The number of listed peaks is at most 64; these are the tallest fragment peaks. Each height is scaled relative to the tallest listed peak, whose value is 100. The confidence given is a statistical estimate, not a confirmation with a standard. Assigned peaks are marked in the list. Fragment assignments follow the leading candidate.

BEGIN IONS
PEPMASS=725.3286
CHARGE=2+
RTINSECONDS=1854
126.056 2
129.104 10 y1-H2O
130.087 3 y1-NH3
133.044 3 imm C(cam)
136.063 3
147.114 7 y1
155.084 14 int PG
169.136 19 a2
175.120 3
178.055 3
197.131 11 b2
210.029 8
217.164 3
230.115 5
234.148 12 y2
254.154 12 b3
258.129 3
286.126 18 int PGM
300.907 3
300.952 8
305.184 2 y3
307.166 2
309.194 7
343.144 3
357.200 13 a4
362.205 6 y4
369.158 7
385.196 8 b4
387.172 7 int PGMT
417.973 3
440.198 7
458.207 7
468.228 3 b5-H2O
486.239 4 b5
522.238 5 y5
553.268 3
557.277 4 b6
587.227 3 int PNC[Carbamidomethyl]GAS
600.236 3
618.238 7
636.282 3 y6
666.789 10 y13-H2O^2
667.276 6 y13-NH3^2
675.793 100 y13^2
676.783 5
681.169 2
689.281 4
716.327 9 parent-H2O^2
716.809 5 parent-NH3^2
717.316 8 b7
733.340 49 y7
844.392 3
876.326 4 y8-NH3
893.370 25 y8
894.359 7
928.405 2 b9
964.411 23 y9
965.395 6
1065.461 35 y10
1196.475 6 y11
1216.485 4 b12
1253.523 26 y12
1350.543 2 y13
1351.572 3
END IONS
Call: VPGMTAC[Carbamidomethyl]PNC[Carbamidomethyl]GASK - 0.99
Formula: C57H96N18O20S3
Monoisotopic mass: 1448.6210 Da
Error: +14.9 ppm
Intensity explained: 80%
Bonds covered: 13 of 13
Source protein: Large ribosomal subunit protein bL32 (rpmF, A0A1D2KPS4)
Species: Brochothrix thermosphacta
Termini: one end was not made by the enzyme

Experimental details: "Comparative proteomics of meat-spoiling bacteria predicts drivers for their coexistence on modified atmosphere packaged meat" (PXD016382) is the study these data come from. The sample was digested using trypsin. Instrument used: Q Exactive HF-X. Fragmentation used: HCD.